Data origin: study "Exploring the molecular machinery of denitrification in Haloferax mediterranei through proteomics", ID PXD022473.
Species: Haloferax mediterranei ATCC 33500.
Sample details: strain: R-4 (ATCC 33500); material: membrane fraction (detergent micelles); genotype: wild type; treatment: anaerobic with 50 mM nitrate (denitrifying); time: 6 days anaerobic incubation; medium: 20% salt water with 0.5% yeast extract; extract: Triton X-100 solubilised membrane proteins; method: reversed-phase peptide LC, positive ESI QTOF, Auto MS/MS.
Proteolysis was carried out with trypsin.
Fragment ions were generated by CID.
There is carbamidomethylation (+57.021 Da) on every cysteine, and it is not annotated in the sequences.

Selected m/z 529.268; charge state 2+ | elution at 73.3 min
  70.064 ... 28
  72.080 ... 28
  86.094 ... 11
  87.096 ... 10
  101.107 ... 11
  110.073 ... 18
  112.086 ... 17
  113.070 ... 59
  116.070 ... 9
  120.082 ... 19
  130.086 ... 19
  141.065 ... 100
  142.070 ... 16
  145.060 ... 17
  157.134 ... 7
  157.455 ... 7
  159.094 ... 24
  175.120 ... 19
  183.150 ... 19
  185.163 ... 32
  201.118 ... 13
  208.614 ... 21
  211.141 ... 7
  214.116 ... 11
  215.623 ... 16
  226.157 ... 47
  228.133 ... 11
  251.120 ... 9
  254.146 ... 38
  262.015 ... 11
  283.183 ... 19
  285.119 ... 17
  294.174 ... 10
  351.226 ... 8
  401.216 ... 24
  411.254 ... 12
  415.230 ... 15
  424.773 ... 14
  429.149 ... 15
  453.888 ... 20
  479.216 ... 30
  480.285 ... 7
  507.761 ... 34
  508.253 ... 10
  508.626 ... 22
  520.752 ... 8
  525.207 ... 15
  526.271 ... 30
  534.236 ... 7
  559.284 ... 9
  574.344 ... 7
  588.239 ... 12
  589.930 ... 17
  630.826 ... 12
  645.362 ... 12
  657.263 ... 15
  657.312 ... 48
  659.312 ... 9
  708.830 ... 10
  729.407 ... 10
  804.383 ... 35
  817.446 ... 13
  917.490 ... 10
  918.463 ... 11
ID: [Carbamyl]-PLFMDVHR
ID confidence: 0.85
Other candidates: -
Modifications: carbamylation on the N-terminus; Molecular formula: C47H72N14O12S; Backbone bonds with an ion: 6 of 7; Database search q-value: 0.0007; From protein: DUF4242 domain-containing protein (C439_17988, M0IN12); Protein positions: 2-9; Order taken from the database: V6-H7
Ions assigned: b1 = 141.065, a1 = 113.070, y5 = 657.312, a2 = 226.157, b2 = 254.146, y6 = 804.383, y4 = 526.271, Imm-P = 70.064, Imm-V = 72.080, b3 = 401.216, Imm-F = 120.082, y1 = 175.120, Imm-H = 110.073, Imm-R-NH3 = 112.086, b1 isotope = 142.070, y3 = 411.254, Imm-L/I = 86.094, y4-H2O = 508.253, prec-NH3++ = 520.752